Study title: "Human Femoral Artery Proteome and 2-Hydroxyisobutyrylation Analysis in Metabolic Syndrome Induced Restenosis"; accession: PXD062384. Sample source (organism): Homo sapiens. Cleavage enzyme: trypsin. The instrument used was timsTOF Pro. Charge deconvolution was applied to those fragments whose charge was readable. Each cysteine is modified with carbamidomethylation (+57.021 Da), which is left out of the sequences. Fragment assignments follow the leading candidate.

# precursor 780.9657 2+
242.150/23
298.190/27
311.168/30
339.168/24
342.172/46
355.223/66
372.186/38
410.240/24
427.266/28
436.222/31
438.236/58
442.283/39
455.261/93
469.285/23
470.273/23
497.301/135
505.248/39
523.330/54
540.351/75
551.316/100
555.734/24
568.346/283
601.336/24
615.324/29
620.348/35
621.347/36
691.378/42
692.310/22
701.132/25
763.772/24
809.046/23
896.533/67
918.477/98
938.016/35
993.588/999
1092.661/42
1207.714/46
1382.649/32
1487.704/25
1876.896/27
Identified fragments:
442.283 y4
896.533 y8
993.588 y9
497.301 y9^2
1092.661 y10
242.150 b3
469.285 b5
568.346 b6
551.316 b6-NH3
540.351 a6
Leading candidate: GALINVPPPFLGLPR
Probability correct: 90%
Elemental formula: C75H121N19O17
Mass error: -1.2 ppm
Share of listed intensity explained: 61%
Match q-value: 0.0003
Organism: Homo sapiens
Measured neutral mass: 1559.917 Da